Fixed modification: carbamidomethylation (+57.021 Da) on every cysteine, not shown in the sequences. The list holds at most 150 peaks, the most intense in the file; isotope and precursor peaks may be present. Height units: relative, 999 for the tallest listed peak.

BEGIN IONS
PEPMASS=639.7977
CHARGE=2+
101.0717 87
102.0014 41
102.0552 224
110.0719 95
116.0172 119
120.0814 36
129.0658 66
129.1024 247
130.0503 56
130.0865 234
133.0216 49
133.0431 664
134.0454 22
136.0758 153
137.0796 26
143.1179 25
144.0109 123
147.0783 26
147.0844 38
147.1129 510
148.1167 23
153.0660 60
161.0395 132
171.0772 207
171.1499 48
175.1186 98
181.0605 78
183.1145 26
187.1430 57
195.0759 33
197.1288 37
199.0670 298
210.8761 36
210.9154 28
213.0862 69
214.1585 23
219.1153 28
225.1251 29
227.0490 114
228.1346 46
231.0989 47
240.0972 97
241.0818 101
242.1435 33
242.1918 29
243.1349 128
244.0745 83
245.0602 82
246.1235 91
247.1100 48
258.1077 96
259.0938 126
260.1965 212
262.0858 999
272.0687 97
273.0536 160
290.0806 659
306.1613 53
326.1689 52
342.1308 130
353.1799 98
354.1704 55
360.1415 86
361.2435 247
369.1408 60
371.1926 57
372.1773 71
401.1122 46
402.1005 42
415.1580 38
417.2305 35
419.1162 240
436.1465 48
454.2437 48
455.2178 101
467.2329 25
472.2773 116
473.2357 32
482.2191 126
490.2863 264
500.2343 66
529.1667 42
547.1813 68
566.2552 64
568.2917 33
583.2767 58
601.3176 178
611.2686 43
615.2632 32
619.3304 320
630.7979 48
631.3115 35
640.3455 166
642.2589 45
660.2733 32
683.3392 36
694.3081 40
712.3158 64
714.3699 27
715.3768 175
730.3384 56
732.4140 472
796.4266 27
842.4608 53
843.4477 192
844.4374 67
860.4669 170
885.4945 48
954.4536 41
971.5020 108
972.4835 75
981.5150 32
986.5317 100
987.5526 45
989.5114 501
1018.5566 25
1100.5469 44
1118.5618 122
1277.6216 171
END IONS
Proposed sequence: CEEQLEETIK - very strong, 99%
PTMs: only the fixed ones | Elemental formula: C52H87N13O22S | Calculated mass: 1277.5809 Da | Explained intensity: 62% | Bond coverage: 9 of 9 | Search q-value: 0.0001 | Precursor neutral mass: 1277.581 Da
Peak identities: [(101.07, "Imm-Q"), (102.06, "Imm-E"), (129.10, "y(1)-H2O"), (130.09, "y(1)-NH3"), (133.04, "a(1)"), (134.05, "a(1)+i"), (147.11, "y(1)"), (148.12, "y(1)+i"), (213.09, "int ET-H2O"), (225.13, "int LE-H2O"), (231.10, "int ET"), (240.10, "int EQ-H2O"), (241.08, "int EE-H2O"), (243.13, "int LE"), (258.11, "int EQ"), (259.09, "int EE"), (260.20, "y(2)"), (262.09, "a(2)"), (272.07, "b(2)-H2O"), (290.08, "b(2)"), (342.13, "int EET-H2O"), (353.18, "int EQL-H2O"), (360.14, "int EET"), (361.24, "y(3)"), (371.19, "int EQL"), (372.18, "int LEE"), (401.11, "b(3)-H2O"), (472.28, "y(4)-H2O"), (490.29, "y(4)"), (500.23, "int EEQL"), (529.17, "b(4)-H2O"), (547.18, "b(4)"), (601.32, "y(5)-H2O"), (619.33, "y(5)"), (630.80, "precursor-H2O²⁺"), (642.26, "b(5)-H2O"), (660.27, "b(5)"), (732.41, "y(6)"), (842.46, "y(7)-H2O"), (843.45, "y(7)-NH3"), (860.47, "y(7)"), (971.50, "y(8)-H2O"), (972.48, "y(8)-NH3"), (989.51, "y(8)"), (1100.55, "y(9)-H2O"), (1118.56, "y(9)")]

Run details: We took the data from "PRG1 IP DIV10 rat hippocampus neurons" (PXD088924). Sample source (organism): Rattus norvegicus. For digestion, trypsin was used. Analysis was carried out on Q Exactive HF-X. Fragment peaks have been charge-reduced to 1+ wherever their charge could be determined.